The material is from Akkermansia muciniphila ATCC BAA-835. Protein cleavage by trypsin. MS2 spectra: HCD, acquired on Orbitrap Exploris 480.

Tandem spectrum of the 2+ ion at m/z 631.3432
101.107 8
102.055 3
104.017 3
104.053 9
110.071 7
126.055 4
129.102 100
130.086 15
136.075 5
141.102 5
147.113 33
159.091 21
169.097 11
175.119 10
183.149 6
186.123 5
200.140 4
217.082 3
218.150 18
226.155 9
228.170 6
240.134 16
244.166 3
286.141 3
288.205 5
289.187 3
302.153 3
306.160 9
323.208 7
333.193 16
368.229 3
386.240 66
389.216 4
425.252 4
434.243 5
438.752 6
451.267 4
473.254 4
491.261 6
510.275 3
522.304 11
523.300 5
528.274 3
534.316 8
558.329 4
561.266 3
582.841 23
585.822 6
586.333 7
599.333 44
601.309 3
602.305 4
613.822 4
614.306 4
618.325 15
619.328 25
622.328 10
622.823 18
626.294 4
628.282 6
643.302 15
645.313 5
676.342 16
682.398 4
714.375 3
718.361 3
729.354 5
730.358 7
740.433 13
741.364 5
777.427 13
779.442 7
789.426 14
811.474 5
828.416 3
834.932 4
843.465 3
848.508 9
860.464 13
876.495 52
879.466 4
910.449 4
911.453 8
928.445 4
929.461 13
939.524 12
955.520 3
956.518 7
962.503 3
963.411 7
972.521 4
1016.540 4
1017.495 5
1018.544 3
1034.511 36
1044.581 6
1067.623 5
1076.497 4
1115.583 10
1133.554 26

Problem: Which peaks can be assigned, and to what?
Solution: 129.10 -> y1-H2O, 1034.51 -> y9, 147.11 -> y1, 159.09 -> imm W, 622.82 -> p-NH3(2+), 676.34 -> y6, 333.19 -> y2, 130.09 -> y1-NH3, 789.43 -> y7, 860.46 -> y8, 101.11 -> a1, 491.26 -> y4, 228.17 -> b2, 434.24 -> y3, 473.25 -> b4, 601.31 -> y5-H2O

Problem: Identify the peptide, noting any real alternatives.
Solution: KVC(pam)ALGQGTWK
ID confidence: 0.90